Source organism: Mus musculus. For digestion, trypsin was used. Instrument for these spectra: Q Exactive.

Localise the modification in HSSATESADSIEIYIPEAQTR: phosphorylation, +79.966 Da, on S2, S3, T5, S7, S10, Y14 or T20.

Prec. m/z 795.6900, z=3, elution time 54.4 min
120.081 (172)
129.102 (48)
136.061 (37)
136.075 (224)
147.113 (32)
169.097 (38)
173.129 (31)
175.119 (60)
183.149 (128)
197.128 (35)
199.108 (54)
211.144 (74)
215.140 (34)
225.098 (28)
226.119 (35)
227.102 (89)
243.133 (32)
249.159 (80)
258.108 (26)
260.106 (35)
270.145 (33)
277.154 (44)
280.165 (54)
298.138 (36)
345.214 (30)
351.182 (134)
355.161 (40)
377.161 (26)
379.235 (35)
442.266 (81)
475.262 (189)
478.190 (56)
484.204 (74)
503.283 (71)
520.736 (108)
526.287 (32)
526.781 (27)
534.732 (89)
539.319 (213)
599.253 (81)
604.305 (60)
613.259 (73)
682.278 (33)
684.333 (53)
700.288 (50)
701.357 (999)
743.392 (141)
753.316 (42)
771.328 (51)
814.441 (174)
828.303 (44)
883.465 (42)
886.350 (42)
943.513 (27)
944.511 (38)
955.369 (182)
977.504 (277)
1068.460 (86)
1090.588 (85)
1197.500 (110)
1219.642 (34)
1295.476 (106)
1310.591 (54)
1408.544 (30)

Position of the modification: S10. Written out: HSSATESADS(+79.97)IEIYIPEAQTR. The site that agrees with b7 at 700.288, b8 at 771.328 and b9 at 886.350 is S10 and not S7. Take y8 at 977.504, y9 at 1090.588 and b12 at 1295.476: this evidence fits S10 and not Y14. When tested against b6 at 613.259, b7 at 700.288 and b8 at 771.328, the placement at S10 holds and the placement at T5 does not.

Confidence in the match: firm
Interpreted peaks: 136.075: Y immonium, 175.119: y1, 183.149: int IP-28, 199.108: int PE-28, 211.144: int IP, 215.140: int IE-28, 225.098: b2, 227.102: int PE, 243.133: int IE, 249.159: int IY-28, 277.154: int IY, 298.138: int PEA, 351.182: y6(2+), 377.161: b8-18(2+), 475.262: y4, 478.190: b10-98(2+), 534.732: b11-98(2+), 599.253: b12-98(2+), 604.305: y5, 613.259: b6, 682.278: b7-18, 684.333: y6-17, 700.288: b7, 701.357: y6, 753.316: b8-18, 771.328: b8, 814.441: y7, 886.350: b9, 955.369: b10-98, 977.504: y8, 1068.460: b11-98, 1090.588: y9, 1197.500: b12-98, 1219.642: y10, 1295.476: b12, 1310.591: b13-98